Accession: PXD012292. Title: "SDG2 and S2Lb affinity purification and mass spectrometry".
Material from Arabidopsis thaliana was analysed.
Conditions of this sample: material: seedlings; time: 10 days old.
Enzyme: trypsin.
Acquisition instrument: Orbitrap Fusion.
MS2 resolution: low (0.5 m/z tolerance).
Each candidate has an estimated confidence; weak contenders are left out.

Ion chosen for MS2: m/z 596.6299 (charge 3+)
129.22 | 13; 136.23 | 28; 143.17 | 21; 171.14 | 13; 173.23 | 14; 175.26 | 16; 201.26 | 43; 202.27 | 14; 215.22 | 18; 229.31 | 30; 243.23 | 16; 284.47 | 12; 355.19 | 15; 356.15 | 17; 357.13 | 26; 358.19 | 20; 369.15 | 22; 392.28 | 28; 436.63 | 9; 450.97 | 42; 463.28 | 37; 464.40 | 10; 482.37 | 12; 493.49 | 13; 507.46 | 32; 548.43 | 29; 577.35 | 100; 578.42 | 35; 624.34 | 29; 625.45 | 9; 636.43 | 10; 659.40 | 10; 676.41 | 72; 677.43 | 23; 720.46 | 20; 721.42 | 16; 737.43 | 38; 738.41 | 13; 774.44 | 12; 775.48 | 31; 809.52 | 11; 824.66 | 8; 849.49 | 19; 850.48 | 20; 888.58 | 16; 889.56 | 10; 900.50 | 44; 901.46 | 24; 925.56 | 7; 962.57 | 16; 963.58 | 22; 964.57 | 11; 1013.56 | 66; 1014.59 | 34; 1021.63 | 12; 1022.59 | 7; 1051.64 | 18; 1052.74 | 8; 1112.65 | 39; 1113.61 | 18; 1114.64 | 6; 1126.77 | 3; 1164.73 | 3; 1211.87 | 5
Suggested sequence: [Acetyl]-VTDEHIYLVVNAGC[Carbamidomethyl]R
Reliability: favoured
Observed mass: 1786.868 Da
What each peak is:
175.26	y1
392.28	y3
463.28	y4
577.35	y5
676.41	y6
775.48	y7
888.58	y8
1051.64	y9
1164.73	y10
243.23	b2
624.34	b5
737.43	b6
900.50	b7
450.97	b7++
1013.56	b8
507.46	b8++
1112.65	b9
1211.87	b10
659.40	y6-NH3
215.22	a2
136.23	immonium Y
464.40	y4 M+1
578.42	y5 M+1
625.45	b5 M+1
677.43	y6 M+1
738.41	b6 M+1
889.56	y8 M+1
901.46	b7 M+1
1014.59	b8 M+1
1052.74	y9 M+1
1113.61	b9 M+1